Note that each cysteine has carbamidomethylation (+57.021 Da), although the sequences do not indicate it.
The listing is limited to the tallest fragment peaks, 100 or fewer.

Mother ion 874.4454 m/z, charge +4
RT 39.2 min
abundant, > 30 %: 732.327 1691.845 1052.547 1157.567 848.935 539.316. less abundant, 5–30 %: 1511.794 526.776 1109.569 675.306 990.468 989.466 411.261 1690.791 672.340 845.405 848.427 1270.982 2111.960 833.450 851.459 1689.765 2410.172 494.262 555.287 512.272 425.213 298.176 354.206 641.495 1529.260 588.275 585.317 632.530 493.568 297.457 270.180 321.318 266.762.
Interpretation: LTSTFLRKNQCETRTM[+15.9949]LLQPAGSLGSYSYR [good]
PTMs: oxidation on M16
Formula: C150H244N44O48S2
Calculated mass: 3493.7446 Da
Error: +2.3 ppm
Intensity explained: 28%
Measured neutral mass: 3493.752 Da
Order not fixed by the main ion series: L1-M16, L17-A21, G22-S23, S28-R30
Peaks accounted for:
* 425.213 = y3+
* 588.275 = y4+
* 675.306 = y5+
* 732.327 = y6+
* 845.405 = y7+
* 989.466 = y9+
* 1511.794 = y14+
* 990.468 = y9+ iso1

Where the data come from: The material is from Homo sapiens. Experimental condition: material: urine; method: MStern blot, Q Exactive, 75 min gradient, DDA. Note that fragmentation was by HCD.